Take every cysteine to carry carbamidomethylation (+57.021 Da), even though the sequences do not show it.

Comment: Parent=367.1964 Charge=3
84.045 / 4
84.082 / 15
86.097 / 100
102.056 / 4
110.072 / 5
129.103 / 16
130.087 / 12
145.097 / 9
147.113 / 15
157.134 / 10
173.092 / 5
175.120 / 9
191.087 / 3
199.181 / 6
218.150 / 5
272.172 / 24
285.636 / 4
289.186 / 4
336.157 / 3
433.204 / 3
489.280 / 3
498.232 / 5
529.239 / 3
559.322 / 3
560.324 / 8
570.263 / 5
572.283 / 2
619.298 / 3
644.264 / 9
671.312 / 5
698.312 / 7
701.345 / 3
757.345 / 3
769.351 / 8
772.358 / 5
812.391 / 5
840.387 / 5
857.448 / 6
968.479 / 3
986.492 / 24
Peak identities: 175.120 y1 | 433.204 y3 | 570.263 y4 | 285.636 y4^2+ | 671.312 y5 | 336.157 y5^2+ | 772.358 y6 | 986.492 y8 | 968.479 y8-18 | 199.181 a2 | 84.045 immonium E-18 | 86.097 immonium L/I | 102.056 immonium E | 110.072 immonium H
Suggested sequence: LLTTTHEER
Certainty: 0.95
Modified residues: none | Calculated monoisotopic mass: 1098.5669 Da | Precursor error: +0.4 ppm | Explained intensity: 48% | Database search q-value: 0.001 | Species: Streptomyces rimosus | Precursor neutral mass: 1098.567 Da

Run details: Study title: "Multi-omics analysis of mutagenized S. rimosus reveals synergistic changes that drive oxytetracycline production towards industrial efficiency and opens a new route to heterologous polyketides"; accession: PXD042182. Organism(s): Streptomyces rimosus subsp. rimosus. Sample details: material: cells. Peptides were generated by digestion with trypsin. Instrument of acquisition: Q Exactive HF. Charge deconvolution was applied to those fragments whose charge was readable.